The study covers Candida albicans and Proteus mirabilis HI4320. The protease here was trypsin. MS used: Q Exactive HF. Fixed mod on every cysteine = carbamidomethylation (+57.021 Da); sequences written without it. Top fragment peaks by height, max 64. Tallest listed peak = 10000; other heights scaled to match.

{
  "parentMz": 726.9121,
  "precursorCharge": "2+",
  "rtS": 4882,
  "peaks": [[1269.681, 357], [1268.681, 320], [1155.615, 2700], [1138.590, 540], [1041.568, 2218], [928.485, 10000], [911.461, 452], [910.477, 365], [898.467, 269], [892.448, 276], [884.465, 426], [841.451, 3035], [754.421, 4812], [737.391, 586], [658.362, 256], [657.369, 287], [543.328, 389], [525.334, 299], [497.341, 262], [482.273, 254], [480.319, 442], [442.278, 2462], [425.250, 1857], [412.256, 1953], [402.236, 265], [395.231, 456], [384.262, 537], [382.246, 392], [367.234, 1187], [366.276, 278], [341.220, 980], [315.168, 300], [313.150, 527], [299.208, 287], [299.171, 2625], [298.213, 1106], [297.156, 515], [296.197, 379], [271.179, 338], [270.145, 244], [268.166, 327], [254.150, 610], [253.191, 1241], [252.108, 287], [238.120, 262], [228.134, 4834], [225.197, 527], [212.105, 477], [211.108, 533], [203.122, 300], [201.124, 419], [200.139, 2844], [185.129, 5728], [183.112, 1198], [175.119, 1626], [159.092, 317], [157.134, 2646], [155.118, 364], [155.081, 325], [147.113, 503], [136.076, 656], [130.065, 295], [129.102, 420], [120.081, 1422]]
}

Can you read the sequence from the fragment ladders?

The neutral mass calculated from the precursor m/z 726.9121 and charge 2+ is 1451.810 Da.

y series | from C-terminus | start H2O + H+ (19.018):
y1 175.119: +156.101 = R
y(n) 442.278: +267.159 = an unassigned stretch
y(n) 543.328: +101.050 = T
y(n) 657.369: +114.041 = N
y(n) 754.421: +97.052 = P
y(n) 841.451: +87.030 = S
y(n) 928.485: +87.034 = S
y(n) 1041.568: +113.083 = L/I
y(n) 1155.615: +114.047 = N
Between the last y ion and the whole peptide (MH+): 297.20 = an unassigned stretch

b ions read from the N-terminal end; the starting point is a proton (1.007):
b2 185.129: +184.122 = a gap (could be A + L/I, in either order)
b3 298.213: +113.084 = L/I
b4 412.256: +114.043 = N
b5 525.334: +113.078 = L/I

From these steps alone: <184.122>LNLSSPNT<267.159>R. Leu and Ile weigh the same, so both are written L.

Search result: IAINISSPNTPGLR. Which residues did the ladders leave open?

Gap 184.122 -> IA (184.121)
Gap 267.159 -> PGL (267.158)
The peptide's calculated mass is 1451.810 Da.

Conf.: high
Matched peaks: int PG (155.081), a2 (157.134), y1 (175.119), int IS-H2O (183.112), b2 (185.129), int IN-CO (200.139), int IS (201.124), int PN (212.105), int IN (228.134), int PGL (268.166), y2-NH3 (271.179), int NIS-H2O (297.156), b3 (298.213), int AIN (299.171), int PNT (313.150), int NIS (315.168), int INI (341.220), a4 (384.262), b4-NH3 (395.231), b4 (412.256), y4-NH3 (425.250), y4 (442.278), a5 (497.341), b5 (525.334), y5 (543.328), y6 (657.369), y7-NH3 (737.391), y7 (754.421), y8 (841.451), y9-H2O (910.477), y9-NH3 (911.461), y9 (928.485), y10 (1041.568), y11-NH3 (1138.590), y11 (1155.615)